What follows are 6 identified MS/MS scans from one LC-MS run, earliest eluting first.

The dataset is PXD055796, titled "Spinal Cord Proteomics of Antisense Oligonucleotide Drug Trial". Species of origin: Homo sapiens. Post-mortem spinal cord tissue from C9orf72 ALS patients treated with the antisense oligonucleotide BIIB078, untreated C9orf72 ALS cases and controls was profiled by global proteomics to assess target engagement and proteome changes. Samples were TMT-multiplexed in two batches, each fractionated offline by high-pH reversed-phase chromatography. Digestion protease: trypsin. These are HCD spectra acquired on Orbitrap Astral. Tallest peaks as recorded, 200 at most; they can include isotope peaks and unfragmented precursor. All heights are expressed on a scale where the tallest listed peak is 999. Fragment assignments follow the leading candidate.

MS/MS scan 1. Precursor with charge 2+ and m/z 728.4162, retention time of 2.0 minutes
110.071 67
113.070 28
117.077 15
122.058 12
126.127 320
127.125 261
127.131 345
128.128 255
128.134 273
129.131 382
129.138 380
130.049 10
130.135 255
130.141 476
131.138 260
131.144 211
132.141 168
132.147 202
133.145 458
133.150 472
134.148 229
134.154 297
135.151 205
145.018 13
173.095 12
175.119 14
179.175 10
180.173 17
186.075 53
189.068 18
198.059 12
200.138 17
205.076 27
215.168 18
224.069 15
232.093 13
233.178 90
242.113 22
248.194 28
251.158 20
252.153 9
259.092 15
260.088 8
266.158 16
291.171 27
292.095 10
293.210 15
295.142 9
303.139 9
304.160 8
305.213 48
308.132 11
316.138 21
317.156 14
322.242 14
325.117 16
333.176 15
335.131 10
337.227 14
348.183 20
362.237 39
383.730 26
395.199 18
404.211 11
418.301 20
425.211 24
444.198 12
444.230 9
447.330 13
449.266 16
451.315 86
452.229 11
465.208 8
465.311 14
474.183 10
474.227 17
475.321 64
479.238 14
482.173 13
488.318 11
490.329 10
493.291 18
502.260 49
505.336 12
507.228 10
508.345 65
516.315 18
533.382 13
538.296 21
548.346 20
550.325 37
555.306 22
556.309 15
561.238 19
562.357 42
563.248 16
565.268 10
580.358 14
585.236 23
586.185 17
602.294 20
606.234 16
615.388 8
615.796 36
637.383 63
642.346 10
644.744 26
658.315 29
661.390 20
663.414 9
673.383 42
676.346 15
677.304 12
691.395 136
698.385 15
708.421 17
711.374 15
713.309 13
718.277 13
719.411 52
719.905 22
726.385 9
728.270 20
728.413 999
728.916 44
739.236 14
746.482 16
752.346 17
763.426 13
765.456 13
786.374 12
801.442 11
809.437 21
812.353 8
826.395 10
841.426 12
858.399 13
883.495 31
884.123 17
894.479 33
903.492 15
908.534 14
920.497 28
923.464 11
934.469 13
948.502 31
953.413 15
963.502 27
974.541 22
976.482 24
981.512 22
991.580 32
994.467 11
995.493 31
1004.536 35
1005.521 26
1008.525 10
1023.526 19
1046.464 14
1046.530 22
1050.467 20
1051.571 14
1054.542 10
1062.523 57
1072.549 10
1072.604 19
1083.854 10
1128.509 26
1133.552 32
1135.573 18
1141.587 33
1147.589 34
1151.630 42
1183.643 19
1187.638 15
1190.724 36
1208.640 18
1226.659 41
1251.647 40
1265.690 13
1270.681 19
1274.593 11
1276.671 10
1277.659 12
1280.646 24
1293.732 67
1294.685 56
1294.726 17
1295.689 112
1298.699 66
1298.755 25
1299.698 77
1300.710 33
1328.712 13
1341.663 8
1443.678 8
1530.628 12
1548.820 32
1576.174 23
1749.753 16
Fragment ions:
126.127	reporter
127.125	reporter
127.131	reporter
128.128	reporter
128.134	reporter
129.131	reporter
129.138	reporter
130.135	reporter
130.141	reporter
131.138	reporter
131.144	reporter
132.141	reporter
132.147	reporter
133.145	reporter
133.150	reporter
134.148	reporter
134.154	reporter
135.151	reporter
305.213	cleaved tag
362.237	b1
447.330	a2
451.315	y1
474.183	internal-SEQE
475.321	b2
490.329	y2-H2O
508.345	y2
562.357	b3
637.383	y3
673.383	b4-H2O
691.395	b4
719.411	precursor-H2O^2
765.456	y4
801.442	b5-H2O
894.479	y5
920.497	a6
948.502	b6
963.502	y6-H2O
981.512	y6
1005.521	b7
ID: (tmtpro)-GISEQEGK(tmtpro)
Posterior probability: 0.99
PTMs: a TMTpro tag on the N-terminus and a TMTpro tag on K8 | Calculated mass: 1454.8226 Da | Bond coverage: 7 of 7

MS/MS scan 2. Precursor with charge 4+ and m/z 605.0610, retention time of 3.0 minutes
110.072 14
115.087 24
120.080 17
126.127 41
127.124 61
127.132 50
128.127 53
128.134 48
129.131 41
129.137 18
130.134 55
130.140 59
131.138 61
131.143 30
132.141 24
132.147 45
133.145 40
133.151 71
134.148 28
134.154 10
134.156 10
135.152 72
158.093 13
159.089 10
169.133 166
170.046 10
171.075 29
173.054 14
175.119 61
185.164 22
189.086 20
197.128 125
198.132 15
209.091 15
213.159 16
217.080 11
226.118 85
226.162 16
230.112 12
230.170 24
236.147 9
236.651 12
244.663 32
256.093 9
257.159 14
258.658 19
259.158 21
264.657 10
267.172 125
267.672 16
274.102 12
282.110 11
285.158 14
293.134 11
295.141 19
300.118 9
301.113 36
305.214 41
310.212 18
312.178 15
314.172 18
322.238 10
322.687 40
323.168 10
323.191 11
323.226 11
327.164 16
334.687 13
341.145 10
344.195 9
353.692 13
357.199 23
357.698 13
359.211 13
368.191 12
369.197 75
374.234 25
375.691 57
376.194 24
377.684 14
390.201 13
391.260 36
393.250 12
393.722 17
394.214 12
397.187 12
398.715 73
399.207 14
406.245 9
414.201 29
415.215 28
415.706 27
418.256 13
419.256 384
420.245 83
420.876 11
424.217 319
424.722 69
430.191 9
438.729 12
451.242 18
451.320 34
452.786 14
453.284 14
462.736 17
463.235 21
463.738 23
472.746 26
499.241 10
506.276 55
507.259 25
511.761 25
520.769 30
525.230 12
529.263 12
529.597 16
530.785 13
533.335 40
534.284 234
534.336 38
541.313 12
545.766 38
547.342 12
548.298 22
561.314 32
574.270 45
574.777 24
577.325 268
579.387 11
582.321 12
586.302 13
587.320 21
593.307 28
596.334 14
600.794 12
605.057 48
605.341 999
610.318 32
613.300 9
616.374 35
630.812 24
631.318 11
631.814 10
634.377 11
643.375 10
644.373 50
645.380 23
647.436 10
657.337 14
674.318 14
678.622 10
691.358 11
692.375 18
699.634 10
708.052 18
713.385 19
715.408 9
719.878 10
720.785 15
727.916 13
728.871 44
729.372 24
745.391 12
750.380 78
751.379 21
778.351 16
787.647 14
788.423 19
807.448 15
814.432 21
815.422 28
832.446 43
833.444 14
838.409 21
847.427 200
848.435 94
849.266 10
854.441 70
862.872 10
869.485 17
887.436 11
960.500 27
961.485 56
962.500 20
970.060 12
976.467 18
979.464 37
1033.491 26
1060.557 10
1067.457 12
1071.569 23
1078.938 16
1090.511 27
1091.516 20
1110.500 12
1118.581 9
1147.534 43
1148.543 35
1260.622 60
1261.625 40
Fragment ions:
110.072	imm(H)
120.080	imm(F)
126.127	reporter
127.124	reporter
127.132	reporter
128.127	reporter
128.134	reporter
129.131	reporter
129.137	reporter
130.134	reporter
130.140	reporter
131.138	reporter
131.143	reporter
132.141	reporter
132.147	reporter
133.145	reporter
133.151	reporter
134.148	reporter
134.154	reporter
134.156	reporter
135.152	reporter
158.093	y1-NH3
169.133	internal-PV-CO
171.075	internal-ST-H2O
175.119	y1
185.164	internal-VL-CO
189.086	internal-ST
197.128	internal-PV
198.132	internal-PV isotope
213.159	internal-VL
226.118	internal-PQ
301.113	internal-GGGE
305.214	cleaved tag
310.212	internal-PVL
312.178	y2
327.164	y5^2
341.145	internal-GGEP
369.197	y3
375.691	y6^2
376.194	y6^2 isotope
391.260	a1
415.706	y7-NH3^2
419.256	b1
420.876	y12^3
424.217	y7^2
424.722	y7^2 isotope
529.263	y15^3
529.597	y15^3 isotope
545.766	y10^2
574.270	y11^2
574.777	y11^2 isotope
605.057	precursor^4
616.374	a3
630.812	y12^2
631.318	y12^2 isotope
644.373	b3
645.380	b3 isotope
713.385	b4-H2O
728.871	y14^2
729.372	y14^2 isotope
750.380	y6
751.379	y6 isotope
814.432	b5-H2O
815.422	b5-NH3
832.446	b5
833.444	b5 isotope
847.427	y7
848.435	y7 isotope
887.436	y17^2
961.485	b6
976.467	y8
1033.491	y9
1090.511	y10
1091.516	y10 isotope
1147.534	y11
1148.543	y11 isotope
1260.622	y12
1261.625	y12 isotope
ID: (tmtpro)-NPQSTEPVLGGGEPPFHGHR
Posterior probability: 0.99
PTMs: a TMTpro tag on the N-terminus | Calculated mass: 2416.2208 Da | Bond coverage: 15 of 19

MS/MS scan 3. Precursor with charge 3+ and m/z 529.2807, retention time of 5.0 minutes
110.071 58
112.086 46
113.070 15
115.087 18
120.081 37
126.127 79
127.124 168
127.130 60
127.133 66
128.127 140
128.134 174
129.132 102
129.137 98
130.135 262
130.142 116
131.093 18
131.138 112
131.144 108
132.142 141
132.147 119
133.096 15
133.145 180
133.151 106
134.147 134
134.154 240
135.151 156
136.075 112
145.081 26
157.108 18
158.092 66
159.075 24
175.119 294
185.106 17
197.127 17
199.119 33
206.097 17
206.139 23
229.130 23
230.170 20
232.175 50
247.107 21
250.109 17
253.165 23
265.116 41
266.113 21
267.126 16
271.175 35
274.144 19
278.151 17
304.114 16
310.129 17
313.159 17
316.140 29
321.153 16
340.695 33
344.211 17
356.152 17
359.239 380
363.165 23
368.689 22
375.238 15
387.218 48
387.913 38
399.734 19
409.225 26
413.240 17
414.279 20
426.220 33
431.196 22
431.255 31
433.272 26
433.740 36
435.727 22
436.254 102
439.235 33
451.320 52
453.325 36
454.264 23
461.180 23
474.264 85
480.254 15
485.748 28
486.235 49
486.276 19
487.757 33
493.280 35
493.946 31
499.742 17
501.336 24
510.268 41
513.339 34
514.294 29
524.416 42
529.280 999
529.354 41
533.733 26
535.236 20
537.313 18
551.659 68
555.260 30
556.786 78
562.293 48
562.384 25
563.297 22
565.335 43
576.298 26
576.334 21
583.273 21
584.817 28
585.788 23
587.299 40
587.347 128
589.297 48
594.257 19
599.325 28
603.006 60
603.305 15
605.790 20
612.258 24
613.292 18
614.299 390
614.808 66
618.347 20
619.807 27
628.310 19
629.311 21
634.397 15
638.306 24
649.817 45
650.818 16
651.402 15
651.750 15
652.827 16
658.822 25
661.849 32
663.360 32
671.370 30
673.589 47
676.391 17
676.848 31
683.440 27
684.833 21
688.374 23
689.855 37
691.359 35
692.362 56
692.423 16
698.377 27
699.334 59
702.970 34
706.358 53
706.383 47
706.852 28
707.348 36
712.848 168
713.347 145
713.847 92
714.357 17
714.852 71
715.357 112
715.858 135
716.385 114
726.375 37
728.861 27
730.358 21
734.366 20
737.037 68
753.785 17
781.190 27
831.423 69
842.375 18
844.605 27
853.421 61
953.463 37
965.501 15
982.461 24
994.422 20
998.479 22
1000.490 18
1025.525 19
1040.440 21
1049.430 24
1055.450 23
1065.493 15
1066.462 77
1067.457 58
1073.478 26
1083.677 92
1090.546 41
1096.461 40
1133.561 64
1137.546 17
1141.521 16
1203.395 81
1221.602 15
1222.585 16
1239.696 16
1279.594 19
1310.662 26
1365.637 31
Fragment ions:
112.086	imm(R-NH3)
126.127	reporter
127.124	reporter
127.130	reporter
127.133	reporter
128.127	reporter
128.134	reporter
129.132	reporter
129.137	reporter
130.135	reporter
130.142	reporter
131.138	reporter
131.144	reporter
132.142	reporter
132.147	reporter
133.145	reporter
133.151	reporter
134.147	reporter
134.154	reporter
135.151	reporter
136.075	imm(Y)
157.108	y1-H2O
158.092	y1-NH3
175.119	y1
271.175	y2-NH3
359.239	y3
413.240	internal-LDAL
435.727	b4^2
436.254	b1
474.264	y4
485.748	y8-NH3^2
529.280	precursor^3
556.786	b6^2
587.347	y5
599.325	b2
605.790	b7-NH3^2
614.299	b7^2
649.817	b8^2
698.377	y6-H2O
706.358	b9^2
716.385	y6
831.423	y7
853.421	b4-NH3
982.461	b5-NH3
1133.561	y9-NH3
ID: (tmtpro)-MYRDELDALR
Posterior probability: 0.99
PTMs: a TMTpro tag on the N-terminus | Calculated mass: 1584.8255 Da | Bond coverage: 9 of 9

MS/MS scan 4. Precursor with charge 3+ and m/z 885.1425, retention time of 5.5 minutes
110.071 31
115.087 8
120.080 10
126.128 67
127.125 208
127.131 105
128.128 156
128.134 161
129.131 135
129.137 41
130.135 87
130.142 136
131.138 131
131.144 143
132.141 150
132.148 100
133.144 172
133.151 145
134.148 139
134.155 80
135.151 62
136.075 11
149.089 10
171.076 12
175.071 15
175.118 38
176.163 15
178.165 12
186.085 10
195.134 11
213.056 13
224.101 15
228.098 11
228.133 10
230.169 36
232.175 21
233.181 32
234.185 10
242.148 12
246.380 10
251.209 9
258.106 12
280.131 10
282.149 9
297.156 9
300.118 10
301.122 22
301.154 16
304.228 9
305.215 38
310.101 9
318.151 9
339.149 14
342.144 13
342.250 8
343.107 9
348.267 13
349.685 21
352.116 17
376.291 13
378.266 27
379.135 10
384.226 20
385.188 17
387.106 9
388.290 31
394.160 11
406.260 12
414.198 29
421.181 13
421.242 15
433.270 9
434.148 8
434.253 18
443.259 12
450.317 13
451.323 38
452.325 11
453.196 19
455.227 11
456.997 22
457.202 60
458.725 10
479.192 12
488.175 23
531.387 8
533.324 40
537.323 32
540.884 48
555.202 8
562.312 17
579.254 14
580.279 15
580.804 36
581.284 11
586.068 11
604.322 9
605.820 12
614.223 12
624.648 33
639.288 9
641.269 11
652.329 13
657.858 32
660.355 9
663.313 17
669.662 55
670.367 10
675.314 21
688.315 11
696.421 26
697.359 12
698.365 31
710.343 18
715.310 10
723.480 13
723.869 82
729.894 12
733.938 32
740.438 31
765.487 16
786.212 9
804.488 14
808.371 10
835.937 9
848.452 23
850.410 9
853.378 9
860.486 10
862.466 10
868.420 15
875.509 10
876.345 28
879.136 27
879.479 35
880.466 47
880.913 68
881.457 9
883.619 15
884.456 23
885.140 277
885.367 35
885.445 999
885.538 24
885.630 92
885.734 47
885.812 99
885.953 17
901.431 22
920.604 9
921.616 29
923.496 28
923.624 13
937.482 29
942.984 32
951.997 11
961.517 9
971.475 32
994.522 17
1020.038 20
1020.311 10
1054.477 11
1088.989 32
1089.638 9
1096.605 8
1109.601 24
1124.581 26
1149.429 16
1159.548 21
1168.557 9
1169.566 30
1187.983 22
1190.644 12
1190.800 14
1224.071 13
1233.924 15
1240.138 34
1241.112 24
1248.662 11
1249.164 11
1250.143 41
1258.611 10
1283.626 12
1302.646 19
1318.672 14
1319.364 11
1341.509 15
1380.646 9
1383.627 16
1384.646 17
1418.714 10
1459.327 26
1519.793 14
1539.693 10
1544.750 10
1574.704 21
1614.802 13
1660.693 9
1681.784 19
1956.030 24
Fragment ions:
126.128	reporter
127.125	reporter
127.131	reporter
128.128	reporter
128.134	reporter
129.131	reporter
129.137	reporter
130.135	reporter
130.142	reporter
131.138	reporter
131.144	reporter
132.141	reporter
132.148	reporter
133.144	reporter
133.151	reporter
134.148	reporter
134.155	reporter
135.151	reporter
136.075	imm(Y)
305.215	cleaved tag
378.266	a1
406.260	b1
451.323	y1
452.325	y1 isotope
670.367	a3
698.365	b3
733.938	y7^2
879.136	precursor-H2O^3
885.140	precursor^3
971.475	b5
1124.581	y13^2
1956.030	y11
ID: (tmtpro)-TYEWSSEEEEPVK(tmtpro)K(tmtpro)
Posterior probability: 0.90
PTMs: a TMTpro tag on the N-terminus, a TMTpro tag on K13 and a TMTpro tag on K14 | Calculated mass: 2652.4104 Da | Bond coverage: 5 of 13

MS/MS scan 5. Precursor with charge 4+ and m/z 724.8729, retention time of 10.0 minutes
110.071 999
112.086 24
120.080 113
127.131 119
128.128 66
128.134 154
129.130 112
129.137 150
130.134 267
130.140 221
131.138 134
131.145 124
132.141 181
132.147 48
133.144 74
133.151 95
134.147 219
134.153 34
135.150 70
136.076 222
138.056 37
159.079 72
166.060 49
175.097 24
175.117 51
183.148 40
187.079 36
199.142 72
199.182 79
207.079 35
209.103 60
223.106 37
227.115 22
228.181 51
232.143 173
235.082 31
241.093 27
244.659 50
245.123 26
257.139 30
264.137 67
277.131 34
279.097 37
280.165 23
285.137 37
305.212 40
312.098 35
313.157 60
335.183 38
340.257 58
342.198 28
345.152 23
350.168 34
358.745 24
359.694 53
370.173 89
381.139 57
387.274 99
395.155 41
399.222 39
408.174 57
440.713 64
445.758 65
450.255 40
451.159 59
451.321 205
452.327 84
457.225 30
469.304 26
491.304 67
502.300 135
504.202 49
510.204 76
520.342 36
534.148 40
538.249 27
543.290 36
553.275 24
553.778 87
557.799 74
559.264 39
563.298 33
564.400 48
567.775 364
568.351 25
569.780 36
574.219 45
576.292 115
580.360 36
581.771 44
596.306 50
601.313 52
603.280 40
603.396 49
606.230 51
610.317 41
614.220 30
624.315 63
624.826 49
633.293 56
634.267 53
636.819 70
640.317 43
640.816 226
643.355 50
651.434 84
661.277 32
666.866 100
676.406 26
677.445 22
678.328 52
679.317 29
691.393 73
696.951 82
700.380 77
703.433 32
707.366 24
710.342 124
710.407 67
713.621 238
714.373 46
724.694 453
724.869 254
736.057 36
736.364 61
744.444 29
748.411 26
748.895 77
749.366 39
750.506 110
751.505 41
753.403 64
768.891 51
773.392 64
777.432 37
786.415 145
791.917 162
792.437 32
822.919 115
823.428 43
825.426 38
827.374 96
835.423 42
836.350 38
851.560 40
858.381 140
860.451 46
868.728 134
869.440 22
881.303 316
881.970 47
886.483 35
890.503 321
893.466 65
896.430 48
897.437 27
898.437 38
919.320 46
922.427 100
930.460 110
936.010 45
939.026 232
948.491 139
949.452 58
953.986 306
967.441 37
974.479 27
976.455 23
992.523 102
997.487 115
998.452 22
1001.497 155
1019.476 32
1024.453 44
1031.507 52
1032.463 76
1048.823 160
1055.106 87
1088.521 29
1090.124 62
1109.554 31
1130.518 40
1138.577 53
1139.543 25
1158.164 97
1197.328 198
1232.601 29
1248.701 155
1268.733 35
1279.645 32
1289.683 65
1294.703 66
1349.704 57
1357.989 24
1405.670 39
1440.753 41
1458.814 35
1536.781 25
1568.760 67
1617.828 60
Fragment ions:
110.071	imm(H)
112.086	imm(R-NH3)
120.080	imm(F)
127.131	reporter
128.128	reporter
128.134	reporter
129.130	reporter
129.137	reporter
130.134	reporter
130.140	reporter
131.138	reporter
131.145	reporter
132.141	reporter
132.147	reporter
133.144	reporter
133.151	reporter
134.147	reporter
134.153	reporter
135.150	reporter
175.117	y1
305.212	cleaved tag
340.257	internal-III
387.274	y3
399.222	internal-IIDG
502.300	y4
559.264	b8-NH3^2
567.775	b8^2
569.780	y10^2
624.315	b9^2
714.373	y6
724.869	precursor^4
768.891	y14^2
786.415	b12-NH3^2
825.426	b5
881.970	y16^2
930.460	y8
948.491	b15^2
997.487	b7
1001.497	y9
1405.670	y13-H2O
1536.781	y14
ID: (tmtpro)-NFTSAGDHIIIDGLHAESPDDLVR
Posterior probability: 0.90
PTMs: a TMTpro tag on the N-terminus | Calculated mass: 2895.4687 Da | Bond coverage: 12 of 23

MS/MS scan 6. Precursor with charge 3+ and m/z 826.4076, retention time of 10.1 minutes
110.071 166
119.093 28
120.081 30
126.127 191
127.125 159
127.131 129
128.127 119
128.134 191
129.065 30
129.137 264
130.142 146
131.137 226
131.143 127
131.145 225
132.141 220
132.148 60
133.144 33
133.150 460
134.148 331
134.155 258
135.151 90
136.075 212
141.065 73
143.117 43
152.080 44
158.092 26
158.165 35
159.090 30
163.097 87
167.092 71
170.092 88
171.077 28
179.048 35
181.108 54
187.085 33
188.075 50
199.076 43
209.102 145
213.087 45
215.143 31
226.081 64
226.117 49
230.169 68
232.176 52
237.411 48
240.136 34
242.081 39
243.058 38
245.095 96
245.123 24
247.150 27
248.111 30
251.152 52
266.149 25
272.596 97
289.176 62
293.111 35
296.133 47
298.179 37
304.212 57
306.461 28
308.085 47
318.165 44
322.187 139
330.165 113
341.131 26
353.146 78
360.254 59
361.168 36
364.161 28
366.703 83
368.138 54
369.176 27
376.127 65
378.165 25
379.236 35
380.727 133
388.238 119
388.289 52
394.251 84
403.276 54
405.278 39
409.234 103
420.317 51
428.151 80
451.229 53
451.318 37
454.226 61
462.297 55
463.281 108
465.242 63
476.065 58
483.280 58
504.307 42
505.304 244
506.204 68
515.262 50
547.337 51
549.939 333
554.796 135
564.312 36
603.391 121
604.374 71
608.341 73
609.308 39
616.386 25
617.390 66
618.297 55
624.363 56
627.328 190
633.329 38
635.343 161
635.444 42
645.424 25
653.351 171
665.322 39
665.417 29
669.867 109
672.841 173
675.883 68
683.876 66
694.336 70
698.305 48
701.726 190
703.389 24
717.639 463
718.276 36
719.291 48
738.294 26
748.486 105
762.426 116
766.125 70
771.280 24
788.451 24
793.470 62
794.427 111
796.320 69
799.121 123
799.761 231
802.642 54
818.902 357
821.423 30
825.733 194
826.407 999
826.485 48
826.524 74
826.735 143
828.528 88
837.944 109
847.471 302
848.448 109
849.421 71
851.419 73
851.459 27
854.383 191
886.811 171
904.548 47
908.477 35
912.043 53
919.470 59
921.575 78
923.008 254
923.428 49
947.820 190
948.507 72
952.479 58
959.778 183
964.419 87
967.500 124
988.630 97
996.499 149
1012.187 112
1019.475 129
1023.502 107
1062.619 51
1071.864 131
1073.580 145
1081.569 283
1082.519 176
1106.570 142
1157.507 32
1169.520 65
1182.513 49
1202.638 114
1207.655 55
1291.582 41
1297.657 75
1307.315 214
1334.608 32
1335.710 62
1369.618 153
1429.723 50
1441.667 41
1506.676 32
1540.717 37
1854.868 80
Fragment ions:
110.071	imm(H)
120.081	imm(F)
126.127	reporter
127.125	reporter
127.131	reporter
128.127	reporter
128.134	reporter
129.137	reporter
130.142	reporter
131.137	reporter
131.143	reporter
131.145	reporter
132.141	reporter
132.148	reporter
133.144	reporter
133.150	reporter
134.148	reporter
134.155	reporter
135.151	reporter
158.092	y1-NH3
226.117	y3^2
322.187	y2
451.229	y3
465.242	b1
554.796	b8^2
564.312	y4
635.343	b3
826.407	precursor^3
826.735	precursor^3 isotope
1169.520	y9
1369.618	y11
1506.676	y12
ID: (tmtpro)-C(cam)LGPPAAHSLSEEMELEFR
Posterior probability: 0.90
PTMs: a TMTpro tag on the N-terminus and carbamidomethylation on C1 | Calculated mass: 2476.2051 Da | Bond coverage: 8 of 18